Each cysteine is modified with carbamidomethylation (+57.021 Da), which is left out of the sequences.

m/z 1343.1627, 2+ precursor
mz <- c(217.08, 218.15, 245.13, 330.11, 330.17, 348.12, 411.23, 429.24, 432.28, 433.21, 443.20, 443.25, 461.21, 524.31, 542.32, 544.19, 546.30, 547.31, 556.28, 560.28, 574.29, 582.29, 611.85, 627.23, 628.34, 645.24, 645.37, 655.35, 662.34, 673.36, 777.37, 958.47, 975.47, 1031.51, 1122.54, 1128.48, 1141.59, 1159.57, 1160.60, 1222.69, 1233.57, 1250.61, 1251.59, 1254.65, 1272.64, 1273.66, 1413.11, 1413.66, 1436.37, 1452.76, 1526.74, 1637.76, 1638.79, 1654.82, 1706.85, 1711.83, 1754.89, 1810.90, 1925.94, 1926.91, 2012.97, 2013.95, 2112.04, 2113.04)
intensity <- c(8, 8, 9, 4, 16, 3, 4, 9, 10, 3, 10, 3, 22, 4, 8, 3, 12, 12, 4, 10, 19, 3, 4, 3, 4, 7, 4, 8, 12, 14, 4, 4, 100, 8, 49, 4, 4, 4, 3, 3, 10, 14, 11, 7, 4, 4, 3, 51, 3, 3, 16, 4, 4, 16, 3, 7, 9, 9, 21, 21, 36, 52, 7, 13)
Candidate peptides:
1. LMSELVSN(deam)GVQIYQFPTDDDTIAK	0.99
Elemental formula: C118H185N27O42S; Calculated monoisotopic mass: 2684.2891 Da; Bond coverage: 17 of 23; Protein: Septin-10 (SEPTIN10, Q9P0V9); Location: 225-248
Interpreted peaks:
217.08: internal SE
218.15: y2
245.13: b2
330.11: internal MSE-H2O
330.17: internal SEL
348.12: internal MSE
429.24: internal SELV
432.28: y4
443.20: b4-H2O
461.21: b4
544.19: internal PTDDD
546.30: a5
547.31: y5
556.28: b5-H2O
574.29: b5
645.24: internal PTDDDT
645.37: a6
655.35: b6-H2O
662.34: y6
673.36: b6
777.37: y7
975.47: y9
1031.51: b10
1122.54: y10
1159.57: b11
1233.57: y11-NH3
1250.61: y11
1254.65: b12-H2O
1272.64: b12
1413.66: y12
1526.74: y13
1637.76: y14-NH3
1654.82: y14
1810.90: y16
1925.94: y17
2012.97: y18
2112.04: y19
2113.04: y19 13C

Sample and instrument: The sample was sourced from Homo sapiens. For digestion, trypsin was used. Peptides were fragmented with HCD.